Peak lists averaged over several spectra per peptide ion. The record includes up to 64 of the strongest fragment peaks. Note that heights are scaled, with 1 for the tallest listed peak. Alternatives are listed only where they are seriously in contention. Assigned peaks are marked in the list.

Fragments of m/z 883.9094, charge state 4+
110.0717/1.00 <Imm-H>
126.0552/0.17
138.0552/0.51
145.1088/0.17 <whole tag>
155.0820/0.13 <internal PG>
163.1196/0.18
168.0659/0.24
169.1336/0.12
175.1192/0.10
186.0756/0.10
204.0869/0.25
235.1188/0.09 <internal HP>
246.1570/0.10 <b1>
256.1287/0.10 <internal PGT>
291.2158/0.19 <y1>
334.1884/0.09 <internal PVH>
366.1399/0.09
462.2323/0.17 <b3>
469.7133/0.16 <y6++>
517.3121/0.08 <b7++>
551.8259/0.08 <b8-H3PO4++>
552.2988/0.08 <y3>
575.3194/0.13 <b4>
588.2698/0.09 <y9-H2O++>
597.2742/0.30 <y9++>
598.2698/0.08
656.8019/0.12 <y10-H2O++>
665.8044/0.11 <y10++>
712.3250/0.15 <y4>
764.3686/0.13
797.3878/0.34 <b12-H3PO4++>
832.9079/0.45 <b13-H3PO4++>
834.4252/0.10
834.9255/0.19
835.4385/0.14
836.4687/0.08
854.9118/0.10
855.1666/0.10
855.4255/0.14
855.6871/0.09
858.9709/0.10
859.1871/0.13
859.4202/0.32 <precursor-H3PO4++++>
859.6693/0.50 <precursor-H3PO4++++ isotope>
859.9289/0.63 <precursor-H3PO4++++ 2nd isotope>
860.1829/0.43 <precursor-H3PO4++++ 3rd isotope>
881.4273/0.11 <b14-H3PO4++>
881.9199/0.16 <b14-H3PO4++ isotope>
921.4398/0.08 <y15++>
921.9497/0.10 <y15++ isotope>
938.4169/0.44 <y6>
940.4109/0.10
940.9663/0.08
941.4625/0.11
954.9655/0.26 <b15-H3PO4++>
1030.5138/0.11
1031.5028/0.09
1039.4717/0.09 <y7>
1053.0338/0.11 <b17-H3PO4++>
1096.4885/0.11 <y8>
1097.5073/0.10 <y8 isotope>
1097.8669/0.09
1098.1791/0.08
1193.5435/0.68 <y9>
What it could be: {"(+144.10)-TSELSVK(+144.10)S(+79.97)C(+57.02)ESDAPFPVHPGTPEC(+57.02)C(+57.02)TK(+144.10)": "about even", "(+144.10)-TSELS(+79.97)VK(+144.10)SC(+57.02)ESDAPFPVHPGTPEC(+57.02)C(+57.02)TK(+144.10)": "about even", "(+144.10)-TSELSVK(+144.10)SC(+57.02)ES(+79.97)DAPFPVHPGTPEC(+57.02)C(+57.02)TK(+144.10)": "less likely"}
The peaks do not settle the modification site.
Species: Mus musculus

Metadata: The origin of the sample is Mus musculus. Acquired with HCD fragmentation.